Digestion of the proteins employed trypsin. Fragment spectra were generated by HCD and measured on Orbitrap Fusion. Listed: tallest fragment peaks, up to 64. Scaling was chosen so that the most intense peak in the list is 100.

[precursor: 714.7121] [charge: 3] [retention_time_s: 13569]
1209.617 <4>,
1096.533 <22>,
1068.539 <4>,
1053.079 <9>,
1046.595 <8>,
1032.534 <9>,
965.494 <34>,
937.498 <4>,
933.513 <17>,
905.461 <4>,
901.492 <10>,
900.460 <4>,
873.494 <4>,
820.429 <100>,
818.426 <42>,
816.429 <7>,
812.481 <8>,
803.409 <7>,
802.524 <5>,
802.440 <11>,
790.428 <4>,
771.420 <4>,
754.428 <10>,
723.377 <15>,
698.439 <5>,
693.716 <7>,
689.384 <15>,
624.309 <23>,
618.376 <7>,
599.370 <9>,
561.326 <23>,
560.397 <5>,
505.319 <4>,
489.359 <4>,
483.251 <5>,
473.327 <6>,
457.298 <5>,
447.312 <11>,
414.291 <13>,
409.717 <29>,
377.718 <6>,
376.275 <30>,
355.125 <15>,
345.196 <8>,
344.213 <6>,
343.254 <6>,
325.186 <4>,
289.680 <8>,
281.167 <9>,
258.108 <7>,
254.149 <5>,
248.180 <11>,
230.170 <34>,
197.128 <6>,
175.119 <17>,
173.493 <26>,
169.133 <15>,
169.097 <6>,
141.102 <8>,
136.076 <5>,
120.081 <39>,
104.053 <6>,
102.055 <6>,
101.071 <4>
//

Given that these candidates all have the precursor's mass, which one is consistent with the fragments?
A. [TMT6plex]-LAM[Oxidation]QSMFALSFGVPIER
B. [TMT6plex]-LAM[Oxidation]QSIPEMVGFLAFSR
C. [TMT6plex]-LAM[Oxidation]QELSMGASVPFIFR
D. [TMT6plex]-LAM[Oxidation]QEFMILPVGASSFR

Candidate D.

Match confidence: 99%
Annotated peaks: 175.119 is y(1)+ +R, 624.309 is y(6)+, 723.377 is y(7)+ +V, 820.429 is y(8)+ +P, 933.513 is y(9)+ +L, 1046.595 is y(10)+ +I, 343.254 is b(1)+ +[TMT6plex]-L, 414.291 is b(2)+ +A, 561.326 is b(3)+ +M[Oxidation], 689.384 is b(4)+ +Q, 818.426 is b(5)+ +E, 965.494 is b(6)+ +F, 1096.533 is b(7)+ +M, 1209.617 is b(8)+ +I, 803.409 is y(8)-NH3+, 754.428 is b(5)-CH4SO+, 901.492 is b(6)-CH4SO+, 1032.534 is b(7)-CH4SO+, 790.428 is a(5)+, 937.498 is a(6)+, 1068.539 is a(7)+, 169.133 is int(PV-CO), 197.128 is int(PV), 254.149 is int(PVG), 258.108 is int(QE), 325.186 is int(PVGA), 101.071 is immonium Q, 102.055 is immonium E, 104.053 is immonium M, 120.081 is immonium F, 230.170 is intact tag